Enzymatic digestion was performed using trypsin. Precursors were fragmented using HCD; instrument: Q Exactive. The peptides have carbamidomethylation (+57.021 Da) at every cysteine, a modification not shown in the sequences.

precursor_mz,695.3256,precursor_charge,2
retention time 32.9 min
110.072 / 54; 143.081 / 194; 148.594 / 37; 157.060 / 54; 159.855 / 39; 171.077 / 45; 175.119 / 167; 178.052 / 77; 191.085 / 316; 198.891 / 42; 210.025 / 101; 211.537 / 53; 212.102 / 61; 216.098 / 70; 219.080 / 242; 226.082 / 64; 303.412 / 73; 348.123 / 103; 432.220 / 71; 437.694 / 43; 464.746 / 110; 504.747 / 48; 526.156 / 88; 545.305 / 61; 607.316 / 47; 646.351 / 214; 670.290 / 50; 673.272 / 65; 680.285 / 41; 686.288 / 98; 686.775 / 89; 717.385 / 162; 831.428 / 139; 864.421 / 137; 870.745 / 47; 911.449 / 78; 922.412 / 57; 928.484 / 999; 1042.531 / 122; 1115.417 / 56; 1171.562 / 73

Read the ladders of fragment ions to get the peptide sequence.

Neutral mass 1388.637 Da (precursor m/z 695.3256, 2+).

y series, read from the C-terminus, starting from water plus a proton (19.018):
y1 175.119: +156.101 = R
y3 432.220: +257.101 = possibly A + W, or C(+57.02) + P, or E + Q
y4 545.305: +113.085 = L/I
y5 646.351: +101.046 = T
y6 717.385: +71.034 = A
y7 831.428: +114.043 = N
y8 928.484: +97.056 = P
y9 1042.531: +114.047 = N
y10 1171.562: +129.031 = E
The last y ion falls 218.08 short of MH+, which corresponds to possibly A + M(+15.99), or M + S

b ions read from the N-terminal end; the starting point is a proton (1.007):
b2 219.080: +218.073 = possibly A + M(+15.99), or M + S
b3 348.123: +129.043 = E

Putting the steps together: <218.073>ENPNATL<257.101>R. This is not a full sequence. Mass does not tell L from I, so L stands for either.

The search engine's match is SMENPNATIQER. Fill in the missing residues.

218.073: SM, 218.073 by calculation
257.101: QE, 257.101 by calculation
Calculated mass 1388.635 Da; observed 1388.637 Da.

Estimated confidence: firm
Ions assigned: y1 at 175.12, y3 at 432.22, y4 at 545.31, y5 at 646.35, y6 at 717.39, y7 at 831.43, y8 at 928.48, y8^2 at 464.75, y9 at 1042.53, y10 at 1171.56, b2 at 219.08, b3 at 348.12, y8-17 at 911.45, a2 at 191.09, NP internal at 212.10